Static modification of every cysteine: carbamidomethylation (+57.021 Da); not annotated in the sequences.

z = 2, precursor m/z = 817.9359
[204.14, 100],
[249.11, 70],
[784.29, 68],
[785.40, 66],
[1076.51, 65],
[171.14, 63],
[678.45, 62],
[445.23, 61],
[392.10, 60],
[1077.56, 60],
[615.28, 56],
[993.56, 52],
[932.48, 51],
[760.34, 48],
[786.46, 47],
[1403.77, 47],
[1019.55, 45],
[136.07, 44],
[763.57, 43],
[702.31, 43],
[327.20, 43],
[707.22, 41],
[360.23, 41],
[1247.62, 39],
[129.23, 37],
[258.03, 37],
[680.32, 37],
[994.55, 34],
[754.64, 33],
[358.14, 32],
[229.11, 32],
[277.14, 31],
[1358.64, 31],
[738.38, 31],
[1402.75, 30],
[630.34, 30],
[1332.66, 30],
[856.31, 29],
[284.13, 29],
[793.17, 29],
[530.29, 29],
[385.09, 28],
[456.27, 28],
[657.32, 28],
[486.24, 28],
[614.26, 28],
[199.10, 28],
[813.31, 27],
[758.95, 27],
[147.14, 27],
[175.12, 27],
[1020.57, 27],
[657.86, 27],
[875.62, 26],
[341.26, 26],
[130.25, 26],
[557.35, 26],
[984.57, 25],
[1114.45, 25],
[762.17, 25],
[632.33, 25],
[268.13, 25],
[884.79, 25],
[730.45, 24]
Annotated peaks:
  147.14 y1
  249.11 a2
  277.14 b2
  392.10 b3
  486.24 y4-NH3
  614.26 y5-H2O
  632.33 y5
  760.34 y6
  762.17 b6
  856.31 y7-NH3
  875.62 b7
  984.57 y8-NH3
  1114.45 b9-H2O
  1247.62 b10
  1332.66 a11
  1358.64 y11
Match: YIDLEQIKEDIQK
Match confidence: 99%
Chemical formula: C73H119N17O25 | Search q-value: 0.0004 | Species: Trichodesmium erythraeum | Order not shown by the fragments: Y1-I2, L4-Q6, E9-D10, I11-Q12

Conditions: The biological source of the sample is Trichodesmium erythraeum IMS101. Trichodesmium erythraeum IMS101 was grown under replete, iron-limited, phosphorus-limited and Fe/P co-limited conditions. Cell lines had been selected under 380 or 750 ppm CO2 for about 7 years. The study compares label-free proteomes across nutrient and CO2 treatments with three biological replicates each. The sample: strain: IMS101. Enzyme used for proteolysis: trypsin. Acquired on Orbitrap Fusion. Fragments were measured at unit resolution, so match them within 0.5 m/z.